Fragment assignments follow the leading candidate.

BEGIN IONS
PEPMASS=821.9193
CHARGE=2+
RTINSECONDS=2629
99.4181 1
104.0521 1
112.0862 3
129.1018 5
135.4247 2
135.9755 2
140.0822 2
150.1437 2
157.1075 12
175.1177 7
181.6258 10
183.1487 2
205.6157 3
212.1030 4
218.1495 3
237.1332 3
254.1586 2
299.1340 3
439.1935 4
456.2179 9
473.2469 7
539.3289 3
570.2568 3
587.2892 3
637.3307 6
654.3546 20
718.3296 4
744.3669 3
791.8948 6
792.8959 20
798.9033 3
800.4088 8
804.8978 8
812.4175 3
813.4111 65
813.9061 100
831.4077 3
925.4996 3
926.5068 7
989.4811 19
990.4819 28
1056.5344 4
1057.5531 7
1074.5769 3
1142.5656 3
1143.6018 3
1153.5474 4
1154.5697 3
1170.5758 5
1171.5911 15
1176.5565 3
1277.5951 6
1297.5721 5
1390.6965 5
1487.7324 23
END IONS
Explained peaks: 175.12 y1 +R, 473.25 y4 +PNS, 587.29 y5 +N, 718.33 y6 +M, 831.41 y7 +L, 989.48 y9 +SA, 254.16 b2 +RP, 539.33 b5 +ITA, 654.35 b6 +D, 812.42 b8 +SA, 925.50 b9 +L, 1056.53 b10 +M, 1170.58 b11 +N, 157.11 y1-H2O, 456.22 y4-NH3, 570.26 y5-NH3, 237.13 b2-NH3, 637.33 b6-NH3, 1153.55 b11-NH3, 813.41 prec-NH3++, 299.13 int PNS, 104.05 M immonium, 112.09 R-NH3 immonium, 813.91 prec-NH3++ 13C
Top candidate: RPITADSALMNPNSR (0.99)
Mods: none
Formula: C67H115N23O23S
Calculated monoisotopic mass: 1641.8257 Da
Matched intensity: 60%
Bond coverage: 8 of 14
Observed mass: 1641.824 Da
Residues whose order the peaks leave open: R1-P2, I3-A5, S7-A8, P12-S14

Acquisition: Species of origin: Arabidopsis thaliana. Proteins were subjected to digestion with trypsin. MS/MS on Orbitrap Fusion, fragmentation by HCD.